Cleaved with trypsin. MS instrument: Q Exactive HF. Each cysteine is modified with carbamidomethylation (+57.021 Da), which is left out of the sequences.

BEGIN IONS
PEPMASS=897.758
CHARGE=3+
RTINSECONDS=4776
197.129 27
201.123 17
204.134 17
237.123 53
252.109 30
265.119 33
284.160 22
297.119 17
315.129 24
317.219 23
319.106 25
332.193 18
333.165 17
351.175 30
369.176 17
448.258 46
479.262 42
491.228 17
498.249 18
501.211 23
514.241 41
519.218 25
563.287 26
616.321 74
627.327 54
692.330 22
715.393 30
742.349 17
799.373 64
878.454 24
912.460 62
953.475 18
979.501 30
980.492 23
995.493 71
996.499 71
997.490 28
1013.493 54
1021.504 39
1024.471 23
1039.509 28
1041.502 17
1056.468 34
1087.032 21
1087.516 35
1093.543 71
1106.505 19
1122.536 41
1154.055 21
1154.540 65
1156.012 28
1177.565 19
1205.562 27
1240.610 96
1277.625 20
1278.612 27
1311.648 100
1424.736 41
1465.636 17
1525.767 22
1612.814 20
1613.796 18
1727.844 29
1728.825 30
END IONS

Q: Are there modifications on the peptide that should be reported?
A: Modifications to report: none.

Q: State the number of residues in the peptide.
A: Residues: 25.

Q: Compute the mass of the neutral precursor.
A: Subtract 1.00728 from the m/z and multiply the result by 3: 2690.252 Da.

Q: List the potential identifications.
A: {"TGCSLMGASVDSTLAFNTYVHFQGK": "secure"}

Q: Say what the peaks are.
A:
204.134 y2
319.106 b3
332.193 y3
479.262 y4
501.211 b5-H2O
616.321 y5
715.393 y6
878.454 y7
979.501 y8
1021.504 y19++
1087.032 y20++
1093.543 y9
1240.610 y10
1311.648 y11
1424.736 y12
1612.814 y14
1727.844 y15